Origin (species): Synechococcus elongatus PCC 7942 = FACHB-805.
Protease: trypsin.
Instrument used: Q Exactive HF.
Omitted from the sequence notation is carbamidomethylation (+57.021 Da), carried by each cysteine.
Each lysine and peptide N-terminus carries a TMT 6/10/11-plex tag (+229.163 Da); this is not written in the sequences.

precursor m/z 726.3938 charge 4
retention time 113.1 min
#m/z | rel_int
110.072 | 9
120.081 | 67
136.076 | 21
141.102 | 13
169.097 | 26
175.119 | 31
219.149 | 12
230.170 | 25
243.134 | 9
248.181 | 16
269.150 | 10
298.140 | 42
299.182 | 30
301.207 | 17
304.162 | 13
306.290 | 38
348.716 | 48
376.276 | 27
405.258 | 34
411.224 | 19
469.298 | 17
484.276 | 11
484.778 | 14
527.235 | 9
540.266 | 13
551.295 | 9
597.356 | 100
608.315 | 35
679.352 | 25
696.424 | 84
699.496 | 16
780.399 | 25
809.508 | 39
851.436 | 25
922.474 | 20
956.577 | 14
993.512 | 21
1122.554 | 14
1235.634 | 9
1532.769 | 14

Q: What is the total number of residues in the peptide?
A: 26 amino acid residues.

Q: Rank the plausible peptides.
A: APAQVLFVSDIPAELEAAATAGFQTR (very strong)

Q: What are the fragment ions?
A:
y1	175.119
y4	551.295
y5	608.315
y6	679.352
y7	780.399
y8	851.436
y9	922.474
y10	993.512
y11	1122.554
y12	1235.634
y15	1532.769
b1	301.207
b3	469.298
b4	597.356
b5	696.424
b6	809.508
b7	956.577
int. PA-CO	141.102
int. PA	169.097
int. EL	243.134
int. PAE	298.140
int. IPAE	411.224
int. PAELE	540.266
Imm-F	120.081
intact tag	230.170

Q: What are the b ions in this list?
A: b1, b3, b4, b5, b6 and b7.

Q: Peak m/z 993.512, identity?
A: At m/z 993.512 the ion is y10, which denotes the last 10 residues (AAATAGFQTR), charge 1+.

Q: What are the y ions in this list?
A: y1, y4, y5, y6, y7, y8, y9, y10, y11, y12 and y15.